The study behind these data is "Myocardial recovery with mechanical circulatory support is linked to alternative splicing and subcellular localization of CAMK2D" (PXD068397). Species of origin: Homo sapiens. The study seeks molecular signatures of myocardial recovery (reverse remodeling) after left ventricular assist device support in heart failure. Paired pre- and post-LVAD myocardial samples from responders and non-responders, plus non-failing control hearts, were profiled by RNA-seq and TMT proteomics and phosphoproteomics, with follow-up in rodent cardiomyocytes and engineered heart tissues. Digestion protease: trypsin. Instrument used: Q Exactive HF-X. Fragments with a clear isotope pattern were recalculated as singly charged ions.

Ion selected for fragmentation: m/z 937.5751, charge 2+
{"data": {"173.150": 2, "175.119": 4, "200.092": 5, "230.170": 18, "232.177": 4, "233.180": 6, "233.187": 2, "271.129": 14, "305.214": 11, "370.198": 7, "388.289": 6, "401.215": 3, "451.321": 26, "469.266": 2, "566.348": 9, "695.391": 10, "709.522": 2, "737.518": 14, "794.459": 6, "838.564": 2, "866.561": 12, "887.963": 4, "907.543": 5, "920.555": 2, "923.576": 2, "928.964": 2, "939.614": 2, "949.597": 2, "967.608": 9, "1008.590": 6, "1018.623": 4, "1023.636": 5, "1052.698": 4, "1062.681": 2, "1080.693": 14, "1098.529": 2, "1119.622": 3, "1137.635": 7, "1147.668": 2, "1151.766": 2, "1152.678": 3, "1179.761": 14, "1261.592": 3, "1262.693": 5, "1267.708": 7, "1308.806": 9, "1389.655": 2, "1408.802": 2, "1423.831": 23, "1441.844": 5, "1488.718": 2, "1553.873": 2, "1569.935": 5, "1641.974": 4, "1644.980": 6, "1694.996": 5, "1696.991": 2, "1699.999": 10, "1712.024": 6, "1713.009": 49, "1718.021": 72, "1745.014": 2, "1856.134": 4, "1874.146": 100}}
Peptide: [+304.2071]-K[+304.2071]ETLVEDK[+304.2071] (99%)
Mods: a TMTpro tag on the N-terminus, a TMTpro tag on K1 and a TMTpro tag on K8
Chemical formula: C65[13C]21H147N13[15N]6O25
Theoretical neutral mass: 1873.1342 Da
Precursor mass error: +0.8 ppm
Explained intensity: 50%
Bond coverage: 7 of 7
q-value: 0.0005
Protein: Dystrophin (DMD, P11532)
Residues: 1645-1652
Matched peaks: {"cleaved tag": 305.214, "y1": 451.321, "y2": 566.348, "y3": 695.391, "a1": 709.522, "b1": 737.518, "y4": 794.459, "a2": 838.564, "b2": 866.561, "y5": 907.543, "a3": 939.614, "b3-H2O": 949.597, "b3": 967.608, "y6": 1008.590, "a4": 1052.698, "b4-H2O": 1062.681, "b4": 1080.693, "y7-H2O": 1119.622, "y7": 1137.635, "a5": 1151.766, "b5": 1179.761, "b6": 1308.806, "b7": 1423.831, "p": 1874.146}